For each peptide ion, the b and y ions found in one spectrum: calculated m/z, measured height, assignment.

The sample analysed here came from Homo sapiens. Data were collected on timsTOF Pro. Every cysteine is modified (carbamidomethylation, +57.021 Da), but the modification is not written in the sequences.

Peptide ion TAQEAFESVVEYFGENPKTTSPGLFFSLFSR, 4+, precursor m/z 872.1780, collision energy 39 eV
	301.151 / 42.3 <b3>
	378.706 / 68.5 <y6^2+>
	409.219 / 39.2 <y3>
	501.230 / 86.9 <b5>
	522.303 / 50.8 <y4>
	585.819 / 66.9 <y10^2+>
	609.336 / 100.0 <y5>
	756.404 / 54.6 <y6>
	777.341 / 30.8 <b7>
	864.373 / 25.4 <b8>
	899.978 / 64.6 <y16^2+>
	903.472 / 66.9 <y7>
	963.442 / 44.6 <b9>
	964.499 / 57.7 <y17^2+>
	993.010 / 96.1 <y18^2+>
	1064.497 / 63.1 <b19^2+>
	1066.544 / 55.4 <y19^2+>
	1073.578 / 26.9 <y9>
	1170.631 / 11.5 <y10>
	1191.553 / 72.3 <b11>
	1212.597 / 82.3 <y21^2+>
	1262.131 / 43.1 <y22^2+>
	1292.116 / 7.7 <b24^2+>
	1311.666 / 33.8 <y23^2+>
	1354.616 / 26.1 <b12>
	1501.685 / 22.3 <b13>

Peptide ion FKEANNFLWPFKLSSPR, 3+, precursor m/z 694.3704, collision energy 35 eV
	272.172 / 65.5 <y2>
	405.213 / 38.1 <b3>
	426.206 / 100.0 <b7^2+>
	446.236 / 55.4 <y4>
	466.272 / 67.6 <y8^2+>
	476.250 / 38.8 <b4>
	559.311 / 73.4 <y9^2+>
	559.320 / 51.1 <y5>
	590.293 / 67.6 <b5>
	687.415 / 76.3 <y6>
	704.336 / 86.3 <b6>
	746.409 / 65.5 <y12^2+>
	803.430 / 62.6 <y13^2+>
	818.438 / 61.9 <b13^2+>
	834.483 / 56.8 <y7>
	838.949 / 58.3 <y14^2+>
	903.470 / 48.9 <y15^2+>
	931.536 / 68.4 <y8>
	964.489 / 20.1 <b8>
	1117.615 / 20.9 <y9>
	1150.568 / 33.8 <b9>
	1230.699 / 46.0 <y10>
	1522.784 / 30.9 <b12>

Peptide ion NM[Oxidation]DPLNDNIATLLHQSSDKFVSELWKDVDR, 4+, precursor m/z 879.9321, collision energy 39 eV
	262.086 / 36.6 <b2>
	377.113 / 100.0 <b3>
	504.241 / 27.6 <y4>
	587.249 / 23.9 <b5>
	701.292 / 20.2 <b6>
	818.416 / 12.7 <y6>
	905.952 / 32.1 <y15^2+>
	930.362 / 9.7 <b8>
	1038.511 / 41.4 <y17^2+>
	1060.542 / 3.4 <y8>
	1114.483 / 32.1 <b10>
	1147.574 / 19.0 <y9>
	1237.637 / 33.2 <y21^2+>
	1246.643 / 19.0 <y10>
	1293.611 / 36.9 <b23^2+>

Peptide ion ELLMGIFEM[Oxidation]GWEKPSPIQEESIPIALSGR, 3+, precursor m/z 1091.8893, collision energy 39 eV
	319.172 / 74.8 <y3>
	432.257 / 55.5 <y4>
	487.258 / 63.9 <b4>
	544.280 / 20.2 <b5>
	650.349 / 98.3 <y12^2+>
	657.364 / 88.2 <b6>
	713.430 / 47.9 <y7>
	755.417 / 65.5 <y14^2+>
	804.432 / 97.5 <b7>
	826.515 / 33.6 <y8>
	847.460 / 62.2 <y16^2+>
	911.507 / 50.4 <y17^2+>
	931.447 / 52.1 <b16^2+>
	976.028 / 72.3 <y18^2+>
	1042.589 / 42.8 <y10>
	1097.579 / 46.2 <y20^2+>
	1116.539 / 47.1 <b19^2+>
	1235.618 / 80.7 <y22^2+>
	1281.119 / 100.0 <b22^2+>
	1299.690 / 68.9 <y12>
	1309.152 / 82.4 <y23^2+>

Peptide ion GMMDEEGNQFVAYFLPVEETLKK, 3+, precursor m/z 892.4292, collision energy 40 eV
	472.277 / 100.0 <y8^2+>
	564.179 / 39.5 <b5>
	618.382 / 48.3 <y5>
	693.222 / 25.2 <b6>
	719.403 / 46.3 <y12^2+>
	768.937 / 17.7 <y13^2+>
	842.471 / 40.1 <y14^2+>
	846.493 / 53.1 <y7>
	906.501 / 83.0 <y15^2+>
	943.546 / 97.3 <y8>
	992.033 / 51.0 <y17^2+>
	1056.630 / 50.3 <y9>
	1139.413 / 17.0 <b10>
	1178.589 / 39.5 <y20^2+>
	1244.109 / 78.2 <y21^2+>
	1309.519 / 31.3 <b12>
	1437.799 / 15.0 <y12>

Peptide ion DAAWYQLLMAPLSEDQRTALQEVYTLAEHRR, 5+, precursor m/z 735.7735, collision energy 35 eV
	258.108 / 80.4 <b3>
	444.188 / 41.2 <b4>
	572.815 / 100.0 <y9^2+>
	607.251 / 74.5 <b5>
	735.310 / 54.9 <b6>
	793.426 / 34.3 <y13^2+>
	961.478 / 71.6 <b8>

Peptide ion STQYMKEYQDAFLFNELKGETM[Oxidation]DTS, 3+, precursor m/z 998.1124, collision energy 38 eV
	570.208 / 49.0 <y5>
	746.824 / 96.9 <b12^2+>
	756.272 / 52.1 <y7>
	803.366 / 42.8 <b13^2+>
	868.387 / 10.2 <b7>
	884.367 / 49.0 <y8>
	997.451 / 10.2 <y9>
	998.443 / 100.0 <b16^2+>
	1126.493 / 71.4 <y10>
	1393.620 / 57.1 <b23^2+>
	1453.149 / 9.2 <y24^2+>
	1492.641 / 61.2 <b12>

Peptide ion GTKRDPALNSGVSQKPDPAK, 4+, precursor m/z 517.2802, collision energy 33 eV
	218.150 / 100.0 <y2>
	315.203 / 79.7 <y3>
	430.230 / 42.0 <y4>
	520.778 / 75.5 <b10^2+>
	527.282 / 86.7 <y5>
	549.289 / 65.0 <b11^2+>
	557.299 / 60.2 <y11^2+>
	558.299 / 64.4 <b5>
	655.352 / 45.5 <b6>
	655.377 / 45.5 <y6>
	726.389 / 69.2 <b7>
	839.473 / 21.0 <b8>
	870.468 / 46.9 <y8>
	953.516 / 42.0 <b9>
	954.518 / 32.2 <y18^2+>

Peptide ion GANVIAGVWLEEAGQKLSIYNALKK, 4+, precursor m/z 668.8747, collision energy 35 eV
	243.109 / 67.5 <b3>
	342.177 / 78.3 <b4>
	459.329 / 47.5 <y4>
	526.298 / 78.3 <b6>
	573.372 / 68.3 <y5>
	589.369 / 100.0 <y10^2+>
	682.388 / 45.8 <b8>
	717.427 / 64.2 <y13^2+>
	736.435 / 53.3 <y6>
	781.949 / 26.7 <y14^2+>
	846.470 / 38.3 <y15^2+>
	868.468 / 67.5 <b9>
	936.551 / 55.0 <y8>
	996.052 / 85.8 <y17^2+>
	1074.097 / 69.2 <y19^2+>
	1109.615 / 49.2 <y20^2+>

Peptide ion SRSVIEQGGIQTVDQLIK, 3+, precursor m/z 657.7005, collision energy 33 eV
	331.172 / 64.3 <b3>
	429.227 / 61.4 <b8^2+>
	430.241 / 67.1 <b4>
	501.340 / 57.9 <y4>
	543.325 / 77.1 <b5>
	616.366 / 43.6 <y5>
	672.367 / 63.6 <b6>
	715.435 / 65.0 <y6>
	800.426 / 47.9 <b7>
	816.483 / 59.3 <y7>
	857.448 / 48.6 <b8>
	914.469 / 100.0 <b9>
	944.541 / 82.1 <y8>
	1027.553 / 38.6 <b10>
	1171.668 / 35.0 <y11>

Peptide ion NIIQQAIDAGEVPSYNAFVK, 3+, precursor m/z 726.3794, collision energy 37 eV
	228.134 / 46.5 <b2>
	341.218 / 33.3 <b3>
	463.243 / 100.0 <y8^2+>
	464.287 / 49.8 <y4>
	469.277 / 23.9 <b4>
	512.777 / 23.5 <y9^2+>
	578.330 / 45.3 <y5>
	597.336 / 27.1 <b5>
	668.373 / 46.5 <b6>
	741.393 / 14.8 <y6>
	781.457 / 44.0 <b7>
	828.425 / 21.0 <y7>
	854.931 / 4.5 <y16^2+>
	896.484 / 40.3 <b8>
	925.478 / 61.7 <y8>
	967.521 / 23.5 <b9>
	1024.542 / 9.5 <b10>
	1024.546 / 16.9 <y9>
	1153.585 / 23.5 <b11>
	1153.589 / 19.8 <y10>
	1210.610 / 31.7 <y11>